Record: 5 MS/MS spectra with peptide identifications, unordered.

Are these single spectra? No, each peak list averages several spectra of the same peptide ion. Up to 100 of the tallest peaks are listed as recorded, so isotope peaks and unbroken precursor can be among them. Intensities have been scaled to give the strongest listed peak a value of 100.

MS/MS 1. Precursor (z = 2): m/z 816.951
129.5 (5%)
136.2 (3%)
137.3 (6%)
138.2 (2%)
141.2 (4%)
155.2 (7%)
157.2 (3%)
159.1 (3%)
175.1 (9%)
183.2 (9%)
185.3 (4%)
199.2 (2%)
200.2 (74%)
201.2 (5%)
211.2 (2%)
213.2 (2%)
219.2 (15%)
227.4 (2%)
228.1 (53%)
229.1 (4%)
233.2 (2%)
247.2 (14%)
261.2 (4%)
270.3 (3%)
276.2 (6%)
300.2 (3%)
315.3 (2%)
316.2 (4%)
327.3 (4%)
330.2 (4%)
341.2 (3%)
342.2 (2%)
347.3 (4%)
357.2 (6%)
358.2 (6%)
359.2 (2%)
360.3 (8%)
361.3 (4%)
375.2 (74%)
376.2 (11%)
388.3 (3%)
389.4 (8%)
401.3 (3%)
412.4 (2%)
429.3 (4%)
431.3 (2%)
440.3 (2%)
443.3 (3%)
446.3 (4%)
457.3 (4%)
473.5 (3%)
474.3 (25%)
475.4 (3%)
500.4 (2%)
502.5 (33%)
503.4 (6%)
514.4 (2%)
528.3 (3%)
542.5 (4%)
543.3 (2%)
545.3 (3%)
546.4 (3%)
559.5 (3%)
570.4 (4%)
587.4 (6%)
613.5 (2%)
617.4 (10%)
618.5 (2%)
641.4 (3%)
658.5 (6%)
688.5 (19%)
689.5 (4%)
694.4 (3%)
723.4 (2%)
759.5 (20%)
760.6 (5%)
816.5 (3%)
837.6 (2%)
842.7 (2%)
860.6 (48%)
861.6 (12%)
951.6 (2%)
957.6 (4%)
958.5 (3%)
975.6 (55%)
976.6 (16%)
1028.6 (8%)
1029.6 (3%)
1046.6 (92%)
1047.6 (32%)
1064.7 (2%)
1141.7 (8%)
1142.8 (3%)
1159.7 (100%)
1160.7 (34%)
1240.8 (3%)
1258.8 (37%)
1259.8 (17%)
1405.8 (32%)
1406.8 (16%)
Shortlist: {"NIFVLADTAADLLTR": "99%"}
Matched peaks: y1 = 175.1, y2 = 276.2, y3 = 389.4, y4 = 502.5, y5 = 617.4, y6 = 688.5, y7 = 759.5, y8 = 860.6, y9 = 975.6, y10 = 1046.6, y11 = 1159.7, y12 = 1258.8, y13 = 1405.8, b2 = 228.1, b3 = 375.2, b4 = 474.3, b5 = 587.4, b6 = 658.5, y1-H2O = 157.2, y9-H2O = 957.6, y10-H2O = 1028.6, y11-H2O = 1141.7, y12-H2O = 1240.8, b2-NH3 = 211.2, b3-H2O = 357.2, b4-NH3 = 457.3, b5-NH3 = 570.4, b6-NH3 = 641.4, a2 = 200.2, a3 = 347.3, a4 = 446.3, a5 = 559.5, b3 isotope = 376.2, b4 isotope = 475.4, y4 isotope = 503.4, y5 isotope = 618.5, y6 isotope = 689.5, y7 isotope = 760.6, y8 isotope = 861.6, y9 isotope = 976.6, y10 isotope = 1047.6, y11-H2O isotope = 1142.8, y11 isotope = 1160.7, y12 isotope = 1259.8, y13 isotope = 1406.8

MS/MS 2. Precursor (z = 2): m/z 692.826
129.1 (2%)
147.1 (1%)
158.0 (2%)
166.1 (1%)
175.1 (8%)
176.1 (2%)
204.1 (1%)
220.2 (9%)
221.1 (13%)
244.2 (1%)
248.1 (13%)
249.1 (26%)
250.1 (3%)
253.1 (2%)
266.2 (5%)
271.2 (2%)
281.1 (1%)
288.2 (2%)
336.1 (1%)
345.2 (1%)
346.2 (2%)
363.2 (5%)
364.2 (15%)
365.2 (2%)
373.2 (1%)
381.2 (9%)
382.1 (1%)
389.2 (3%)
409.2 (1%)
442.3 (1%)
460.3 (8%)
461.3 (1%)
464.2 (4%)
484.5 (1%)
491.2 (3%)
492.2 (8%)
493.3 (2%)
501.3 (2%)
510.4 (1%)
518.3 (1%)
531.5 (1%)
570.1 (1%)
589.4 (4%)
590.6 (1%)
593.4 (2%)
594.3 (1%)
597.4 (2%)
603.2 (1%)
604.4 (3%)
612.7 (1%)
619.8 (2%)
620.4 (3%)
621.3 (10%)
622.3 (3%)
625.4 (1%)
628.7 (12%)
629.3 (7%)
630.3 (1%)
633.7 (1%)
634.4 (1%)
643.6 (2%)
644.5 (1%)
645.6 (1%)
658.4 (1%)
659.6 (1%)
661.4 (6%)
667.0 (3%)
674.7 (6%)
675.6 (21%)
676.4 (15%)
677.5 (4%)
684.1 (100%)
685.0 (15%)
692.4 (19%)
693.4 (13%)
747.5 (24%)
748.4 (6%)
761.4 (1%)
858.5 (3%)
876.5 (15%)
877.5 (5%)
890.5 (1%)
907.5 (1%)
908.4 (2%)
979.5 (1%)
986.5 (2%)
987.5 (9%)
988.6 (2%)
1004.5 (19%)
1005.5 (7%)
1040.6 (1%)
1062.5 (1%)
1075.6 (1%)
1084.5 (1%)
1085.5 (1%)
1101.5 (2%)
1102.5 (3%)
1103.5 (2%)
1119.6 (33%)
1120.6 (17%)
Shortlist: {"QHDQEASEATIR": "99%"}
Matched peaks: y1 = 175.1, y3 = 389.2, y4 = 460.3, y5 = 589.4, y6 = 676.4, y7 = 747.5, y8 = 876.5, y9 = 1004.5, y10 = 1119.6, b2 = 266.2, b3 = 381.2, y2-NH3 = 271.2, y8-H2O = 858.5, y9-H2O = 986.5, y9-NH3 = 987.5, y10-H2O = 1101.5, y10-NH3 = 1102.5, b2-H2O = 248.1, b2-NH3 = 249.1, b3-H2O = 363.2, b3-NH3 = 364.2, b4-H2O = 491.2, b4-NH3 = 492.2, b5-NH3 = 621.3, precursor-H2O++ = 684.1, b3-NH3 isotope = 365.2, b3 isotope = 382.1, y4 isotope = 461.3, b4-NH3 isotope = 493.3, y5 isotope = 590.6, b5-NH3 isotope = 622.3, y6 isotope = 677.5, y7 isotope = 748.4, y8 isotope = 877.5, y9-NH3 isotope = 988.6, y9 isotope = 1005.5, y10-NH3 isotope = 1103.5, y10 isotope = 1120.6

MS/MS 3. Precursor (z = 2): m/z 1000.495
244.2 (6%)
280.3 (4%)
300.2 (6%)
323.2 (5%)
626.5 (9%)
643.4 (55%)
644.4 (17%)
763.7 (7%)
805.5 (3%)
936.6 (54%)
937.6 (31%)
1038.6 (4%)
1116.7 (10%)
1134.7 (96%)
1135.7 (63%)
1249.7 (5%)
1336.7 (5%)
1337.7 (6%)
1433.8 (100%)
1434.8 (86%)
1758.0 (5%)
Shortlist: {"NQPVQPSDPTPPVPQQDR": "90%"}
Matched peaks: y5 = 643.4, y8 = 936.6, y10 = 1134.7, y11 = 1249.7, y12 = 1336.7, y13 = 1433.8, y16 = 1758.0, y5-NH3 = 626.5, y10-H2O = 1116.7, b3-NH3 = 323.2, y5 isotope = 644.4, y8 isotope = 937.6, y10 isotope = 1135.7, y13 isotope = 1434.8

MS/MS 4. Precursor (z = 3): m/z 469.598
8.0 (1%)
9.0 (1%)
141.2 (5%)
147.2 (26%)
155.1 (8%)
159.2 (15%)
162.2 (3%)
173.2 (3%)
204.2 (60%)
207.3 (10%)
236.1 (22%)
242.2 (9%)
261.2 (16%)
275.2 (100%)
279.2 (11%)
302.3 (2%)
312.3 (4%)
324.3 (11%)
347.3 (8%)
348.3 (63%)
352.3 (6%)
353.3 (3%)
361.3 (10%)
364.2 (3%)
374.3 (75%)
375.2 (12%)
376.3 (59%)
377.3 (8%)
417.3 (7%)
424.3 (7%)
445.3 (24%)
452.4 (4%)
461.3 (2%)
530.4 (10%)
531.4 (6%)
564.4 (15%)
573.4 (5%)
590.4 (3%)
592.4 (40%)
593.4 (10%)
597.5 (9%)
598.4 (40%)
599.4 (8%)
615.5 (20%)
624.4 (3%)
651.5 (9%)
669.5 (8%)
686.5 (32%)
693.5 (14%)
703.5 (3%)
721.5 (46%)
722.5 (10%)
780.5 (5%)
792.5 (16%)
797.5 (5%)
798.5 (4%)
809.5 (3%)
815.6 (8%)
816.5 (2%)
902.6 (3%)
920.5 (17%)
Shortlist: {"PHLPFEAQLVAGK": "99%"}
Matched peaks: y1 = 147.2, y2 = 204.2, y3 = 275.2, y4 = 374.3, y6 = 615.5, y7 = 686.5, y8 = 815.6, y10++ = 530.4, b3 = 348.3, b4 = 445.3, b5 = 592.4, b6 = 721.5, b6++ = 361.3, b7 = 792.5, b8 = 920.5, y6-NH3 = 598.4, y7-NH3 = 669.5, y8-H2O = 797.5, b6-H2O = 703.5, b6-H2O++ = 352.3, b8-H2O = 902.6, a2 = 207.3, a4 = 417.3, a5 = 564.4, y4 isotope = 375.2, b5 isotope = 593.4, y6-NH3 isotope = 599.4, b6 isotope = 722.5, y8 isotope = 816.5

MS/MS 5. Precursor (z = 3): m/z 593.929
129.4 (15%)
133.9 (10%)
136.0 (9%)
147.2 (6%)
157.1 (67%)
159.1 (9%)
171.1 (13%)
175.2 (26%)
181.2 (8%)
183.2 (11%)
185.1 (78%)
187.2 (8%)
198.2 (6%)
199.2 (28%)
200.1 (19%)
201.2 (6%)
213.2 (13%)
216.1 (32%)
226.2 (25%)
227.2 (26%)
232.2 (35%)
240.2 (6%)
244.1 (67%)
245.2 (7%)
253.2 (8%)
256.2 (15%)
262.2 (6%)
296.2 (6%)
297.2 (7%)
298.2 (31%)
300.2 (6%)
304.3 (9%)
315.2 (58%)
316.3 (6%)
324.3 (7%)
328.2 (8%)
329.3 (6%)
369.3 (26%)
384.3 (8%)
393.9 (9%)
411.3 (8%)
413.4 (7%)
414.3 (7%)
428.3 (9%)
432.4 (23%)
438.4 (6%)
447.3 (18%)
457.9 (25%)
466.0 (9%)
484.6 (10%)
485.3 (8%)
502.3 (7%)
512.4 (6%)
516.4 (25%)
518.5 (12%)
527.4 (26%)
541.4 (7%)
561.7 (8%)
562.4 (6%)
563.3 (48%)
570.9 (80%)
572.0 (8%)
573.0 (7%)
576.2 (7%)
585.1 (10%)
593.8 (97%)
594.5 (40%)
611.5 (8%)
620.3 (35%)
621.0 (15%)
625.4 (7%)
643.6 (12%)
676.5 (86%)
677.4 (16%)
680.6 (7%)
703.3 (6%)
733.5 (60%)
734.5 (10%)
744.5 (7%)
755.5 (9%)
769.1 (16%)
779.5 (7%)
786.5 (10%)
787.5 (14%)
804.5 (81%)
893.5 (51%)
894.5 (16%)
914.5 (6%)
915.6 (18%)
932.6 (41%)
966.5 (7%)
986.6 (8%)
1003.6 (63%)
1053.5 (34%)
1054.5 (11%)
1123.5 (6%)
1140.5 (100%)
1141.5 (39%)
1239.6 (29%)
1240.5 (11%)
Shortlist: {"NEALLVSC(cam)C(cam)GC(cam)FHGR": "99%"}
Matched peaks: y1 = 175.2, y2 = 232.2, y3 = 369.3, y3++ = 185.1, y4 = 516.4, y7 = 893.5, y7++ = 447.3, y8 = 1053.5, y8++ = 527.4, y9 = 1140.5, y9++ = 570.9, y10 = 1239.6, y10++ = 620.3, y13++ = 769.1, b2 = 244.1, b3 = 315.2, b4 = 428.3, b5 = 541.4, y1-H2O = 157.1, y9-NH3 = 1123.5, b2-H2O = 226.2, b2-NH3 = 227.2, b3-H2O = 297.2, b4-NH3 = 411.3, a2 = 216.1, y5 or y11++ = 676.5, y6 or y12++ = 733.5, y7 isotope = 894.5, y8 isotope = 1054.5, y9 isotope = 1141.5, y10 isotope = 1240.5

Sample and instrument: The sample originates from Zea mays. The method of fragmentation was HCD. MS2 resolution: low (0.5 m/z tolerance).